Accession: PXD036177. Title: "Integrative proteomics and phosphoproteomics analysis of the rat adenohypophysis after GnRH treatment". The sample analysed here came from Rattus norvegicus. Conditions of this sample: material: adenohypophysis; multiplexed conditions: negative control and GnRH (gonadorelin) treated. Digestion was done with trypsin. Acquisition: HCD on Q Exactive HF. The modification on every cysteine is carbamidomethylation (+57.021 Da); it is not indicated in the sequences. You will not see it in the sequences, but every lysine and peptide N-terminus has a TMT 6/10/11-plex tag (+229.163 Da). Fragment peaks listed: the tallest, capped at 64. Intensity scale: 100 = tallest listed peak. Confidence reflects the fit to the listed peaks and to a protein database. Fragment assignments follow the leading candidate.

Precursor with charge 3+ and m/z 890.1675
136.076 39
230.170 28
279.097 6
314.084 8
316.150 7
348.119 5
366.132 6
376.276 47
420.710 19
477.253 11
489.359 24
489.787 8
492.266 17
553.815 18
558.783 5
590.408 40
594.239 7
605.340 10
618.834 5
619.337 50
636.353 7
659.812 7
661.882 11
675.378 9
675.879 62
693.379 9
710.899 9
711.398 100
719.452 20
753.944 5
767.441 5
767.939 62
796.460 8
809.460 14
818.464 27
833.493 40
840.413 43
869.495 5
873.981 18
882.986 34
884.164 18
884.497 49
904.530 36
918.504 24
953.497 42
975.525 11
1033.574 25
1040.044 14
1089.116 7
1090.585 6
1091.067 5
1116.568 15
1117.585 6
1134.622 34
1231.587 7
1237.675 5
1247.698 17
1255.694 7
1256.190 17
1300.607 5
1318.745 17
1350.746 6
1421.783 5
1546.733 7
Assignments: y1 +K at 376.276, y2 +L at 489.359, y3 +T at 590.408, y4 +E at 719.452, y5 +N at 833.493, y6 +A at 904.530, y7 +E at 1033.574, y8 +T at 1134.622, y9 +L at 1247.698, y10 +A at 1318.745, y15^2 at 1089.116, b2 +FD at 492.266, b4^2 +KE at 489.787, b5^2 +Q at 553.815, b6 +M at 1237.675, b6^2 at 619.337, b7 +I at 1350.746, b7^2 at 675.879, b8 +A at 1421.783, b8^2 at 711.398, b9^2 +L at 767.939, b10^2 +T at 818.464, b11^2 +E at 882.986, b12^2 +A at 918.504, b13^2 +N at 975.525, b14^2 +E at 1040.044, y8-NH3 at 1117.585, b10-H2O^2 at 809.460, b11-H2O^2 at 873.981, precursor-H2O^3 at 884.164, precursor-NH3^3 at 884.497, cleaved tag at 230.170
Possible identities:
1. FDKEQMIALTEANETLK - very high
Intensity explained: 71%
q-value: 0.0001
Species: Rattus norvegicus
Precursor neutral mass: 2667.481 Da
Stretches of unproven order: F1-D2, K3-E4